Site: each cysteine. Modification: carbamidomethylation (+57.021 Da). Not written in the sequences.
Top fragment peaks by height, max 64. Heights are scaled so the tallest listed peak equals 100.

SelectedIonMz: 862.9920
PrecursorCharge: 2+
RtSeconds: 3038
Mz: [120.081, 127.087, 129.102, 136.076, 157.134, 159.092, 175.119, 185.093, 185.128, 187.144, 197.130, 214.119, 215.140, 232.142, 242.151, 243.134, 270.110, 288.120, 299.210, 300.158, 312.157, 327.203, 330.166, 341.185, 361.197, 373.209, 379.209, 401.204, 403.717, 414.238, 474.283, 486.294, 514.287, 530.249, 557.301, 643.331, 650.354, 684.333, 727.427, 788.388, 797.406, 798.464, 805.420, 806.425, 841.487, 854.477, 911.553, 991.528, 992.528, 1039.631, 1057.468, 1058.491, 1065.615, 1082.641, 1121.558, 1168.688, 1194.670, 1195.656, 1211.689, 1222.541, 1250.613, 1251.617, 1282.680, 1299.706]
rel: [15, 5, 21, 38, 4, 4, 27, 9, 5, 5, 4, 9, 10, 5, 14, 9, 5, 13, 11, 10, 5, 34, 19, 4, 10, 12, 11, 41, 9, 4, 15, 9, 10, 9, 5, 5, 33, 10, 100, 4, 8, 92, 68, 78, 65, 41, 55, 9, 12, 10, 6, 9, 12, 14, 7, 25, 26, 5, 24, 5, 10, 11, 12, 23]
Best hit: LTDAIEK[+43.0058]IAPGVIWR - probable, 90%
Calculated monoisotopic mass: 1723.9621 Da | Backbone bonds with an ion: 11 of 14 | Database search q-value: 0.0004 | Neutral mass: 1723.969 Da
Explained peaks: 157.134 is int(AI-CO), 159.092 is imm W, 175.119 is y1, 185.128 is int(AI), 187.144 is a2, 197.130 is b2-H2O, 215.140 is b2, 243.134 is int(IE), 270.110 is int(TDA-H2O), 288.120 is int(TDA), 300.158 is int(DAI), 312.157 is b3-H2O, 330.166 is b3, 361.197 is y2, 373.209 is a4, 401.204 is b4, 414.238 is int(IEK[+43.0058]), 474.283 is y3, 486.294 is a5, 514.287 is b5, 643.331 is b6, 727.427 is y6, 797.406 is b7-NH3, 798.464 is y7, 854.477 is prec-NH3++, 911.553 is y8, 1065.615 is y9-NH3, 1082.641 is y9, 1194.670 is y10-NH3, 1211.689 is y10

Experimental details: Taxonomy: Burkholderia sp. H5.7(2011). Conditions of this sample: strain: SRS-46; genome: SAMN08567954; material: cells; treatment: untreated (no uranium); dose: 0 µM uranium; time: 1 day; medium: 4 M medium with 0.04% yeast extract. Peptides were generated by digestion with trypsin. Data acquired on Q Exactive.